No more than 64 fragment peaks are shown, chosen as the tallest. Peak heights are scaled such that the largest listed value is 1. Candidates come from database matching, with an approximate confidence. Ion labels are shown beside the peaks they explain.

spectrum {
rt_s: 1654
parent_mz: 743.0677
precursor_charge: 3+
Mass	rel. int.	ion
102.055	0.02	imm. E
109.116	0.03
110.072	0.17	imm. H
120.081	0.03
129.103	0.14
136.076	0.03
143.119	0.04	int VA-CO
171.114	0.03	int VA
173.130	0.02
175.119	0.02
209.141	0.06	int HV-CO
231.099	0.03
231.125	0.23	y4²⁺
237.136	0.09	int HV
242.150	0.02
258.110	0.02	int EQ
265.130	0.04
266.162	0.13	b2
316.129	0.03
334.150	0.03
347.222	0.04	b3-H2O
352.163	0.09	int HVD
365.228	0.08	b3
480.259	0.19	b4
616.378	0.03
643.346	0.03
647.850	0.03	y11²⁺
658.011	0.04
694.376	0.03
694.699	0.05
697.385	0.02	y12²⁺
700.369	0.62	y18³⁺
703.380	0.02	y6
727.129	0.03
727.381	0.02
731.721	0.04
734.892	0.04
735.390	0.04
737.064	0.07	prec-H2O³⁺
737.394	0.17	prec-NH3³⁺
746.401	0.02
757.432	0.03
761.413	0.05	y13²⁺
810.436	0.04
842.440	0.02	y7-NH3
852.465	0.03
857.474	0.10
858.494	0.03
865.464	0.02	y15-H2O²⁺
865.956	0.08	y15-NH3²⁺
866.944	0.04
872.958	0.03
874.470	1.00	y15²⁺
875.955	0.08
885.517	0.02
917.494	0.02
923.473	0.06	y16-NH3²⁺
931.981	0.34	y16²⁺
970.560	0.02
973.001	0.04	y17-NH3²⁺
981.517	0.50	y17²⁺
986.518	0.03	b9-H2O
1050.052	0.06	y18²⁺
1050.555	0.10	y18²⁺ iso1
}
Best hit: KHVDPEQVAQHVRELTGRQ, near certain
PTMs: none | Elemental formula: C94H155N33O30 | Theoretical neutral mass: 2226.1618 Da | Protein's organism: Acididesulfobacillus acetoxydans | Stretches of unproven order: P5-E6, A9-R13, E14-L15, T16-Q19

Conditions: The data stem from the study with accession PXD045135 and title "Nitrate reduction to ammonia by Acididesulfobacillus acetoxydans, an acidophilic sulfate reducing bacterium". The sample under study is from Acididesulfobacillus acetoxydans. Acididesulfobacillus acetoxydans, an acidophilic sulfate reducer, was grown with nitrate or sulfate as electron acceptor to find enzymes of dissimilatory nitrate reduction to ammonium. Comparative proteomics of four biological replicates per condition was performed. Experimental condition: strain: DSM 29876; material: cells; medium: anoxic basal medium with glycerol and yeast extract; time: mid-exponential phase; treatment: sulfate as electron acceptor (20 mM sulfate). Protein cleavage by trypsin. These are HCD spectra acquired on Orbitrap Exploris 480.